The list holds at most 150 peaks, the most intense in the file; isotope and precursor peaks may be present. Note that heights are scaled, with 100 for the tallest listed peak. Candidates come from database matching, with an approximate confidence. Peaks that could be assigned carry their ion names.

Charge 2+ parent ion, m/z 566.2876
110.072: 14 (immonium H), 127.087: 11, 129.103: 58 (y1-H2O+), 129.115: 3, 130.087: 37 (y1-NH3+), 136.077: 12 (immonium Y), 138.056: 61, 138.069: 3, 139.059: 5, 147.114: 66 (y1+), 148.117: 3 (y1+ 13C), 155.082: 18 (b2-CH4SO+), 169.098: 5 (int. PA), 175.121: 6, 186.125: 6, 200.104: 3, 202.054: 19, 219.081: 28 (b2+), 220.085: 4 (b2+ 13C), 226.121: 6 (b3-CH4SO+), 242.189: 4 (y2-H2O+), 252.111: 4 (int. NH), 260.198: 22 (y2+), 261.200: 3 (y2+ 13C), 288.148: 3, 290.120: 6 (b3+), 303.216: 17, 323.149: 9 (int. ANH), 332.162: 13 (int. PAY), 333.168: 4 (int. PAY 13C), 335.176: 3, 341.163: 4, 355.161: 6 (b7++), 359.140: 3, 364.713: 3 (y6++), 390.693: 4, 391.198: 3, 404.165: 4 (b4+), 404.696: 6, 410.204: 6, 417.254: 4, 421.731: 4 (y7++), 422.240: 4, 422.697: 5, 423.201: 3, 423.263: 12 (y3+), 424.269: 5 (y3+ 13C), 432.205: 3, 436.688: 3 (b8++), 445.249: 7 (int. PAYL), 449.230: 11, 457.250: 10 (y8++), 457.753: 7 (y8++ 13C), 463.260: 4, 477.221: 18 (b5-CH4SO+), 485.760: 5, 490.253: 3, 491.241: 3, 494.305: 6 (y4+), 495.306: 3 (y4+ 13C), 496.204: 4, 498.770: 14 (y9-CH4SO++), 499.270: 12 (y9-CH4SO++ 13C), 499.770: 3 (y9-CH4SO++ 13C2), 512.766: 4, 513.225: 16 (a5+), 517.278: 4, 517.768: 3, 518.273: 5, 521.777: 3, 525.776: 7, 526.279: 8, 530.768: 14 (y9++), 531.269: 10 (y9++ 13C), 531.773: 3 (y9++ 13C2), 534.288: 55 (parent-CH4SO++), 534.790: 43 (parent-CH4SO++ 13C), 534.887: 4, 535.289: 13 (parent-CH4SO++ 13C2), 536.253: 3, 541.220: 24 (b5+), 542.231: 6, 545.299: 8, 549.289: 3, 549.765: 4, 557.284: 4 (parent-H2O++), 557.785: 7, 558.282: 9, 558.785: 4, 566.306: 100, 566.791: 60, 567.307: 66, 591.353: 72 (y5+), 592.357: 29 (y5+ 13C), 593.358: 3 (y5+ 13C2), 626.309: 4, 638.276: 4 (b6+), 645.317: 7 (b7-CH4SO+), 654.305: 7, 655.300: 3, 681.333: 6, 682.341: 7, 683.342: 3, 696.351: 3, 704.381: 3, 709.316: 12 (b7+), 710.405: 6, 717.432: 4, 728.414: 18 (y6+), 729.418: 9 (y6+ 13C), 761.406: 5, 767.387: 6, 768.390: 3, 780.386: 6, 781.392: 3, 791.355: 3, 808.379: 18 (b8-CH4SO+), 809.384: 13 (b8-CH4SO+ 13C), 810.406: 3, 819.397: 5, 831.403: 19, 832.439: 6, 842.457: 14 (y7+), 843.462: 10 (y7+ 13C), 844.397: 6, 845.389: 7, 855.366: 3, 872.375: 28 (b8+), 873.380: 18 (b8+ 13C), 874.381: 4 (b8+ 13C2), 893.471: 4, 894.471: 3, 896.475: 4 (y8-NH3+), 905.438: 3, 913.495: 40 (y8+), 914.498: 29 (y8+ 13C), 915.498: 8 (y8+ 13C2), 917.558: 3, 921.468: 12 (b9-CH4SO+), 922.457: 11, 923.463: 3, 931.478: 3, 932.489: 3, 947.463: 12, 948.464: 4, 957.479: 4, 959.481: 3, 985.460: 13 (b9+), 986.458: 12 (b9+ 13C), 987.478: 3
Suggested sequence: AM[+15.9949]ANHPAYLK (confidence 99%)
PTMs: oxidation on M2
Molecular formula: C50H78N14O14S
Theoretical neutral mass: 1130.5543 Da
Explained intensity: 59%
Backbone bonds with an ion: 9 of 9
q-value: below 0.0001
From protein: Alkylhydroperoxidase AhpD core domain protein (DEACI_0535, A0A8S0VW17)
Organism: Acididesulfobacillus acetoxydans

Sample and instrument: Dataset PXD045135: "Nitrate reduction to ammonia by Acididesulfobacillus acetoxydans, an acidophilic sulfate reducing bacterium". Sample: Acididesulfobacillus acetoxydans. Conditions of this sample: strain: DSM 29876; material: cells; medium: anoxic basal medium with glycerol and yeast extract; time: mid-exponential phase; treatment: nitrate as electron acceptor (20 mM nitrate). The protease here was trypsin. The instrument in this experiment was Orbitrap Exploris 480; ions were fragmented by HCD.